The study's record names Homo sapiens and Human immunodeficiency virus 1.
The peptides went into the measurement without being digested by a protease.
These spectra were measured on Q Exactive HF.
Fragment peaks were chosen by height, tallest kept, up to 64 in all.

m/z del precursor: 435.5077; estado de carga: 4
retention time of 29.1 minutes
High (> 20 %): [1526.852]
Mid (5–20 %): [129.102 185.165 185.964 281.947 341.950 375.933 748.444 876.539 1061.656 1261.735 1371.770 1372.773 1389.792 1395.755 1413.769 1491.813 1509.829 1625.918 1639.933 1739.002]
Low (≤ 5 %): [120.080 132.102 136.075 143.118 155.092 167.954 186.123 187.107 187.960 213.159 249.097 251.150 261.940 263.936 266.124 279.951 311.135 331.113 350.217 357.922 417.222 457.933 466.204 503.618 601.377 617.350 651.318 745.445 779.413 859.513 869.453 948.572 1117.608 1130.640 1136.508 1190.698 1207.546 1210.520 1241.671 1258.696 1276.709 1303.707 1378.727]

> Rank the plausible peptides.
VIHQAEGKKFNRAKL
How sure: 99%

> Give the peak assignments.
imm. F 120.080; y1 132.102; a2 185.165; internal GK 186.123; b2 213.159; internal IH 251.150; internal HQ 266.124; b3 350.217; internal HQAE 466.204; y5 601.377; y6 748.444; y7-NH3 859.513; y7 876.539; y9 1061.656; y10 1190.698; y11 1261.735; y12-H2O 1371.770; y12-NH3 1372.773; y12 1389.792; y13-NH3 1509.829; y13 1526.852; y14 1639.933; precursor 1739.002

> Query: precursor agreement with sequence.
Calculation gives m/z 435.5073, hence an error of +0.8 ppm.

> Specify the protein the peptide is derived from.
Beta-1,4-galactosyltransferase 4 (B4GALT4, O60513, Homo sapiens), residues 159 to 173.

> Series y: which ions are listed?
y1, y5, y6, y7, y9, y10, y11, y12, y13 and y14.